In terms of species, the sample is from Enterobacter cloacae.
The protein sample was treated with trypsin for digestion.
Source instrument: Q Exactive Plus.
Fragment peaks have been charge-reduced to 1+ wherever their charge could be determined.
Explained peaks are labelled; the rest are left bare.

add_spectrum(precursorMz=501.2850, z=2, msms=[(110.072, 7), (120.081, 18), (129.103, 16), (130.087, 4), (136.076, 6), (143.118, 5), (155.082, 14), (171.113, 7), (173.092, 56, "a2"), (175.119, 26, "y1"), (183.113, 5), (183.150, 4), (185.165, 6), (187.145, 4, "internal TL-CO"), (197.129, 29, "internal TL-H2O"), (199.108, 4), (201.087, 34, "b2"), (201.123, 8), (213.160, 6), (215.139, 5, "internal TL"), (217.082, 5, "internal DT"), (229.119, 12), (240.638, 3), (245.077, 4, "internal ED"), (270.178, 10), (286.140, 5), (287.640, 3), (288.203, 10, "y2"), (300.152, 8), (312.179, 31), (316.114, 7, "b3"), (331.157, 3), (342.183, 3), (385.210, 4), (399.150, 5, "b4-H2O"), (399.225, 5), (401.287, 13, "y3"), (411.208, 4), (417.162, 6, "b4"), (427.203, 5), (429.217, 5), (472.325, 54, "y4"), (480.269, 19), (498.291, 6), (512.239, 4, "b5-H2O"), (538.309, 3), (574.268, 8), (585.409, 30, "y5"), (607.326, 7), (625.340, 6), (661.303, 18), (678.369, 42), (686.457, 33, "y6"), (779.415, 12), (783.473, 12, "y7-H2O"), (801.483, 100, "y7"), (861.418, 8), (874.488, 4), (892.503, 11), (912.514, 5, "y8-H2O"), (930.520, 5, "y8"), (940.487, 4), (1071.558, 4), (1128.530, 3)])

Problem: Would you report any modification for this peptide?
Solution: Modifications to report: none.

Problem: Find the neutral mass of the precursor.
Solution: 1000.555 Da, i.e. (m/z − 1.00728) × 2.

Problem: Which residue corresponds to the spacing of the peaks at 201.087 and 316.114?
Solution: Between the peaks lies a gap of 115.027, matching aspartate (D), for which the residue mass is 115.027.

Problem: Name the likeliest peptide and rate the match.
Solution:
1. AEDTLALLR (99%)